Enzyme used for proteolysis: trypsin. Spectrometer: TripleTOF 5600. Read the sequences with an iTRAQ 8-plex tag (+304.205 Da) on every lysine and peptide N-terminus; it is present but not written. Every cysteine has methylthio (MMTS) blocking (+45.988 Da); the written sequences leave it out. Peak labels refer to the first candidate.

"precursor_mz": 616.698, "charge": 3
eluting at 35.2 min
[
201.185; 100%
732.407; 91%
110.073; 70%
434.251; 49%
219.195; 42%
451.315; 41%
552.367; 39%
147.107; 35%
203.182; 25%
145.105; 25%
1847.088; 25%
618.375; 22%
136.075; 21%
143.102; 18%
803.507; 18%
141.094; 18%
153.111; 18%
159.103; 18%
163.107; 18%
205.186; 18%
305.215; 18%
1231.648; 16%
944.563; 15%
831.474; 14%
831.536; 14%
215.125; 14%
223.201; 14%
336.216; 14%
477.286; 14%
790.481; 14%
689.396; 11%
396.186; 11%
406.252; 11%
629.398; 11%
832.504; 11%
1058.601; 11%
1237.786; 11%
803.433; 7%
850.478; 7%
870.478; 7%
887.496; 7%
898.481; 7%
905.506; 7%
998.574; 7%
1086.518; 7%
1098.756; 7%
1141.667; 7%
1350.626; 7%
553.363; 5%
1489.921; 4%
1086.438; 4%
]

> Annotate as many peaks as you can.
- 451.315: y1 +K
- 552.367: y2 +T
- 790.481: y4 +TH
- 434.251: b1 +E
- 618.375: b3 +AL
- 732.407: b4 +N
- 831.474: b5 +V
- 944.563: b6 +I
- 1058.601: b7 +N
- 336.216: y3-18^2
- 887.496: y5-17
- 1141.667: b8-18
- 406.252: a1
- 477.286: a2
- 110.073: immonium H

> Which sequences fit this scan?
1) EALNVINTHTK (prob. 99%)

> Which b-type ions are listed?
b1, b3, b4, b5, b6 and b7.

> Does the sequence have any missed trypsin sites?
No missed cleavages.